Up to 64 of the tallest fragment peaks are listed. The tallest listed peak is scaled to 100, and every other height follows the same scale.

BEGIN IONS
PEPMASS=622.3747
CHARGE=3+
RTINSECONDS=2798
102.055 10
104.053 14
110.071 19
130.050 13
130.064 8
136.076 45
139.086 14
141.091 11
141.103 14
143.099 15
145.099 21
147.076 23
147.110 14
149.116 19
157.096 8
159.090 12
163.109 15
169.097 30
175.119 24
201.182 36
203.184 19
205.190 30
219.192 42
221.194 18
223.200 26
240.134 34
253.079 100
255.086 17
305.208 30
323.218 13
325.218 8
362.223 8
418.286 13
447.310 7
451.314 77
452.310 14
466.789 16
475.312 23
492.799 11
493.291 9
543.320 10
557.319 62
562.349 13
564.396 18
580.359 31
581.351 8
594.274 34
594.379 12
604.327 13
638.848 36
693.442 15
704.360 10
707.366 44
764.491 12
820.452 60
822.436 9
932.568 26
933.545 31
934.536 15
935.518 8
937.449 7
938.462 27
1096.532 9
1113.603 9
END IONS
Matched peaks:
- 102.055: imm. E
- 240.134: PAA internal
- 451.314: y1
- 466.789: y6^2
- 562.349: y2-18
- 580.359: y2
- 594.274: b2
- 693.442: y3
- 707.366: b3
- 764.491: y4
- 820.452: b4
- 932.568: y6
- 933.545: b5
Ranked matches:
1. [+304.2054]-C[+71.0371]DILIPAAIEK[+304.2054]: moderate, 75%
Neutral mass: 1864.102 Da

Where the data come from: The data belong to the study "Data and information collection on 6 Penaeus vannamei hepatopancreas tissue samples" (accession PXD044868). The origin of the sample is Penaeus vannamei. Digested with trypsin. Instrument of acquisition: Q Exactive HF.